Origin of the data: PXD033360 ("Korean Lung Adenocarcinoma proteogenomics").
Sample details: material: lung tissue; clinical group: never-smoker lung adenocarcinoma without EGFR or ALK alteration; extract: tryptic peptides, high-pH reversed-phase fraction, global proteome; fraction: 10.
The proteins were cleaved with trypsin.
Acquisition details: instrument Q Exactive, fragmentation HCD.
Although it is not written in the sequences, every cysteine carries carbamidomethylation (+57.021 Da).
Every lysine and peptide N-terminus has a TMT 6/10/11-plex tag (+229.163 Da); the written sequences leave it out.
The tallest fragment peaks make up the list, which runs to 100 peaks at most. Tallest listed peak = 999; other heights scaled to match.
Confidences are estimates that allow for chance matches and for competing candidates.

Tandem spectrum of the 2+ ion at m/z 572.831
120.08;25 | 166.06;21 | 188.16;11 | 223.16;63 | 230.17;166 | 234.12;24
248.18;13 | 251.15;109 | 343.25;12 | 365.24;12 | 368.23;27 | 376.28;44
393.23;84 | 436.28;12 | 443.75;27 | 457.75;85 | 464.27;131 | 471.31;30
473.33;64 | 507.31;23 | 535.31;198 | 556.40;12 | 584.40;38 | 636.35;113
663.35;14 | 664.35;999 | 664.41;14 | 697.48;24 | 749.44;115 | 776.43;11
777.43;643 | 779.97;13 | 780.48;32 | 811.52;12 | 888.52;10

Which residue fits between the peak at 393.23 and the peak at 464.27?
Taking the difference yields 71.04, in agreement with alanine (A), residue mass 71.04.

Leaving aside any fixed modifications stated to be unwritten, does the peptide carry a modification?
No, nothing to report.

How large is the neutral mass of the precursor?
The value is 1143.647 Da, the product of (m/z − 1.00728) and 2.

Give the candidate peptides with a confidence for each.
YAAELHLV
Certainty: 99%
Other candidates: nothing close

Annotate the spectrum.
368.23 is y3; 393.23 is b1; 464.27 is b2; 535.31 is b3; 664.35 is b4; 777.43 is b5; 457.75 is b6++; 365.24 is a1; 436.28 is a2; 507.31 is a3; 636.35 is a4; 749.44 is a5; 223.16 is internal LH-CO; 251.15 is internal LH; 230.17 is whole tag